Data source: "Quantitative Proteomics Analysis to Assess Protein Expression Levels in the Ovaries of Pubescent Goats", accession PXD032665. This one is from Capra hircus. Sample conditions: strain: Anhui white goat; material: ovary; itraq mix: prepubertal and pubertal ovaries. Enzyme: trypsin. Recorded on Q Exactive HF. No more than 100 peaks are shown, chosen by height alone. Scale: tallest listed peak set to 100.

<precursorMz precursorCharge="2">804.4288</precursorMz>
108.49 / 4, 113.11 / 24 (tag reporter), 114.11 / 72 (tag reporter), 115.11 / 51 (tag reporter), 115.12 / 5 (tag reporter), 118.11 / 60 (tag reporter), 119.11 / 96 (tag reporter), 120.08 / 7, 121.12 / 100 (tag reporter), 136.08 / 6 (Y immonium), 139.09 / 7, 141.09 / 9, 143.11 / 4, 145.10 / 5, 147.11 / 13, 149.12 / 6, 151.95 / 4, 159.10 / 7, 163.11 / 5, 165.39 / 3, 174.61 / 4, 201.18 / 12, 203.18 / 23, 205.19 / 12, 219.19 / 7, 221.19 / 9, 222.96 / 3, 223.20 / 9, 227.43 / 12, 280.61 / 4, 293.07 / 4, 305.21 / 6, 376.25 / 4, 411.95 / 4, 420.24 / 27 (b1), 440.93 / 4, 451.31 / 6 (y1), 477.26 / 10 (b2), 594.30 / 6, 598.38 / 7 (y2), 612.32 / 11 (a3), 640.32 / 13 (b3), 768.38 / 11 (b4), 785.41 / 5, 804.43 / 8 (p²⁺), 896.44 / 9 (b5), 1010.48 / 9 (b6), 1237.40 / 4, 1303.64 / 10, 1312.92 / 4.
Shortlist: {"[iTRAQ8plex]-DGYQQNFK[iTRAQ8plex]": "confident"}
Formula: C58[13C]14H110N18[15N]2O21
Error: -8.3 ppm
Intensity explained: 70%
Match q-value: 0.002
Observed mass: 1606.843 Da
Order not shown by the fragments: none